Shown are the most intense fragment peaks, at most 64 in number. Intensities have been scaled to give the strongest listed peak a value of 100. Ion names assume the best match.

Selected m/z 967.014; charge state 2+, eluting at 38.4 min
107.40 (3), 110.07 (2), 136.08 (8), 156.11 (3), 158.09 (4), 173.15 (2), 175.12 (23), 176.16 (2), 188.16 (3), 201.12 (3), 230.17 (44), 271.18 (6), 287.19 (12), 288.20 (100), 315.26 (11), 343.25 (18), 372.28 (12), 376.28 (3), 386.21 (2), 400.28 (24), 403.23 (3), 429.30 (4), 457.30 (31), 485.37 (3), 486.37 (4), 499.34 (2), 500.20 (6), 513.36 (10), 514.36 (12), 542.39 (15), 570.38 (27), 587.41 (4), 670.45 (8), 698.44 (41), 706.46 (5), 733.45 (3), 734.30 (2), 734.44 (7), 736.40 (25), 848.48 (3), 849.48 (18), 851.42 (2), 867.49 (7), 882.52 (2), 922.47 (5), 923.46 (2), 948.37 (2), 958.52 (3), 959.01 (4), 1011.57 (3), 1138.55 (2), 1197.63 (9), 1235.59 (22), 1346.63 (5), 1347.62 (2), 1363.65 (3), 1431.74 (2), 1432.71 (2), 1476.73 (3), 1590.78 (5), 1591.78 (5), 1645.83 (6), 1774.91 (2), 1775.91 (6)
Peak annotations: y1 +R (175.12), y2 +I (288.20), y3 +D (403.23), y6 +YAV (736.40), y7 +D (851.42), y8 +A (922.47), y11 +PSE (1235.59), y12 +Q (1363.65), y13 +I (1476.73), y14 +N (1590.78), b1 +(+229.16)-L (343.25), b2 +N (457.30), b3 +I (570.38), b4 +Q (698.44), b6 +PS (882.52), b7 +E (1011.57), b9 +AD (1197.63), b11 +YA (1431.74), b13 +VD (1645.83), y1-NH3 (158.09), y2-NH3 (271.18), y3-NH3 (386.21), y12-NH3 (1346.63), a1 (315.26), a2 (429.30), a3 (542.39), a4 (670.45), internal-PSEAD (500.20), Imm-Y (136.08), whole tag (230.17), y14 13C (1591.78)
Assignment: (+229.16)-LNIQPSEADYAVDIR [99%]
Chemical formula: C82[13C]4H138N21[15N]O28; Monoisotopic mass: 1932.0155 Da; Bonds covered: 12 of 14; Neutral mass: 1932.013 Da; Order not shown by the fragments: P5-S6, Y10-A11

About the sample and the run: Origin (species): Homo sapiens. Sample details: run type: fraction series; material: synovial tissue; mixed groups: rheumatoid arthritis pools and osteoarthritis pools; extract: high pH reversed-phase peptide fraction. The proteins underwent trypsin digestion. These are HCD spectra acquired on Q Exactive.